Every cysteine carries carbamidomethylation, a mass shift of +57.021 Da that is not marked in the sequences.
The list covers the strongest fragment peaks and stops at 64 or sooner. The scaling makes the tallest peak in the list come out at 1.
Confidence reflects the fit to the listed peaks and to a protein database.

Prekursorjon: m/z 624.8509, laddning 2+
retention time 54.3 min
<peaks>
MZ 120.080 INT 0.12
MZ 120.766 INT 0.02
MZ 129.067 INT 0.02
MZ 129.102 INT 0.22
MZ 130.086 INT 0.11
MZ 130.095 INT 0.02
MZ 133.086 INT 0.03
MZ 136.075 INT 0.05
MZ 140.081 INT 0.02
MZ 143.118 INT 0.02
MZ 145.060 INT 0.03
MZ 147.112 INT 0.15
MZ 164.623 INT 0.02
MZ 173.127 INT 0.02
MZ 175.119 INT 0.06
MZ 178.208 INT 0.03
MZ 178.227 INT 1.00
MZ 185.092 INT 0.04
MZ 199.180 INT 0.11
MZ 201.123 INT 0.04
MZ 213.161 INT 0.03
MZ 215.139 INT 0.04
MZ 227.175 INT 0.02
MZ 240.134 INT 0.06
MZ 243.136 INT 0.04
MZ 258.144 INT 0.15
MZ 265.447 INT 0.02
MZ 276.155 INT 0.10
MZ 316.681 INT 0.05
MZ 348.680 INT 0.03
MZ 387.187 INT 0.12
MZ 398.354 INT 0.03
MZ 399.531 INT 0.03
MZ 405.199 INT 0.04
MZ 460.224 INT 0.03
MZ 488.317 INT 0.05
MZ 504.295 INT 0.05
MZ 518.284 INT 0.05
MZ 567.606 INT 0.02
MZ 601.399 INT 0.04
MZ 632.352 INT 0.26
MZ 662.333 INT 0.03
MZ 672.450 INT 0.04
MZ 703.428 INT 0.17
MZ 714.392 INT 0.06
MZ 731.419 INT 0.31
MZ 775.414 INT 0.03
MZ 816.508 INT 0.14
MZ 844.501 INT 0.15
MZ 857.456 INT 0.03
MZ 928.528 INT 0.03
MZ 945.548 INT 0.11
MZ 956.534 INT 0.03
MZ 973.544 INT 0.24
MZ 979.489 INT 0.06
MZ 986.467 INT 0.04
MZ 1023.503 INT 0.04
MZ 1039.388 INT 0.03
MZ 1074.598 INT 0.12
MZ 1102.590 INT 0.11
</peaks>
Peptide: RALYQVLEEK
Certainty: high
Modifications: none
Calculated mass: 1247.6874 Da
Explained intensity: 56%
Termini: one end was not made by the enzyme
Order not fixed by the main ion series: R1-Y4
Marked peaks:
<peaks>
MZ 120.080 INT 0.12 [?]
MZ 120.766 INT 0.02 [?]
MZ 129.067 INT 0.02 [?]
MZ 129.102 INT 0.22 [y1-H2O+]
MZ 130.086 INT 0.11 [y1-NH3+]
MZ 130.095 INT 0.02 [?]
MZ 133.086 INT 0.03 [?]
MZ 136.075 INT 0.05 [imm(Y)]
MZ 140.081 INT 0.02 [?]
MZ 143.118 INT 0.02 [?]
MZ 145.060 INT 0.03 [?]
MZ 147.112 INT 0.15 [y1+]
MZ 164.623 INT 0.02 [?]
MZ 173.127 INT 0.02 [?]
MZ 175.119 INT 0.06 [?]
MZ 178.208 INT 0.03 [?]
MZ 178.227 INT 1.00 [?]
MZ 185.092 INT 0.04 [?]
MZ 199.180 INT 0.11 [?]
MZ 201.123 INT 0.04 [?]
MZ 213.161 INT 0.03 [internal VL]
MZ 215.139 INT 0.04 [internal LE-CO]
MZ 227.175 INT 0.02 [?]
MZ 240.134 INT 0.06 [?]
MZ 243.136 INT 0.04 [internal LE]
MZ 258.144 INT 0.15 [y2-H2O+]
MZ 265.447 INT 0.02 [?]
MZ 276.155 INT 0.10 [y2+]
MZ 316.681 INT 0.05 [b5++]
MZ 348.680 INT 0.03 [?]
MZ 387.187 INT 0.12 [y3-H2O+]
MZ 398.354 INT 0.03 [?]
MZ 399.531 INT 0.03 [?]
MZ 405.199 INT 0.04 [y3+]
MZ 460.224 INT 0.03 [?]
MZ 488.317 INT 0.05 [?]
MZ 504.295 INT 0.05 [b4+]
MZ 518.284 INT 0.05 [y4+]
MZ 567.606 INT 0.02 [?]
MZ 601.399 INT 0.04 [?]
MZ 632.352 INT 0.26 [b5+]
MZ 662.333 INT 0.03 [?]
MZ 672.450 INT 0.04 [?]
MZ 703.428 INT 0.17 [a6+]
MZ 714.392 INT 0.06 [b6-NH3+]
MZ 731.419 INT 0.31 [b6+]
MZ 775.414 INT 0.03 [?]
MZ 816.508 INT 0.14 [a7+]
MZ 844.501 INT 0.15 [b7+]
MZ 857.456 INT 0.03 [?]
MZ 928.528 INT 0.03 [?]
MZ 945.548 INT 0.11 [a8+]
MZ 956.534 INT 0.03 [b8-NH3+]
MZ 973.544 INT 0.24 [b8+]
MZ 979.489 INT 0.06 [?]
MZ 986.467 INT 0.04 [?]
MZ 1023.503 INT 0.04 [?]
MZ 1039.388 INT 0.03 [?]
MZ 1074.598 INT 0.12 [y9-H2O+]
MZ 1102.590 INT 0.11 [b9+]
</peaks>

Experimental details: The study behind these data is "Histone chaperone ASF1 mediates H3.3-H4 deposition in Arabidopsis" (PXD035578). Sample from Arabidopsis thaliana. Experimental condition: strain: Col-0; method: IP-MS, 140 min gradient, Orbitrap. Enzymatic digestion was performed using trypsin. MS2 fragmentation method: HCD.